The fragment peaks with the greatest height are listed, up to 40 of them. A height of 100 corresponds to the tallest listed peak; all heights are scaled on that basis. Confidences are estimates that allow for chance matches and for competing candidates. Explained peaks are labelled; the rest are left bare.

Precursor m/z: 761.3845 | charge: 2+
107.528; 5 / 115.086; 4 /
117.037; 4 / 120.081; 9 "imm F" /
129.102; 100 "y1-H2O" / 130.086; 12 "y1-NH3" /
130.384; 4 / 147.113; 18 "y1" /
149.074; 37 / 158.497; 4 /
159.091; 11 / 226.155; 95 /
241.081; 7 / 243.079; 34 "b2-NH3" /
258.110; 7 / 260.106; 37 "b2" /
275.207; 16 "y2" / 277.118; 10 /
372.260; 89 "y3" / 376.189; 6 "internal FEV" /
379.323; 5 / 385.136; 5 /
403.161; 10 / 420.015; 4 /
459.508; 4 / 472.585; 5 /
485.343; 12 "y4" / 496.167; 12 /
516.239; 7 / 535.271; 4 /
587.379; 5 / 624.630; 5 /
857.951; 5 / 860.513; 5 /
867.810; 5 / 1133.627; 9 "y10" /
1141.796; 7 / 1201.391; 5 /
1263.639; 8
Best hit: MQEDGTFEVLPKK
Est. probability: 0.99
Molecular formula: C67H108N16O22S
Precursor mass error: -0.0 ppm
Explained intensity: 54%
From protein: Small ribosomal subunit protein uS2 (rpsB, A0A0B6ARJ5)
Location: 120-132
Organism: Priestia megaterium
Order taken from the database: M1-Q2, D4-V9

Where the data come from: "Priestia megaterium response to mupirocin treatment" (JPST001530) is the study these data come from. Biological source: Priestia megaterium NBRC 15308 = ATCC 14581. Sample conditions: strain: NBRC 15308 (ATCC 14581). The peptides result from digestion with trypsin. Instrument = Q Exactive.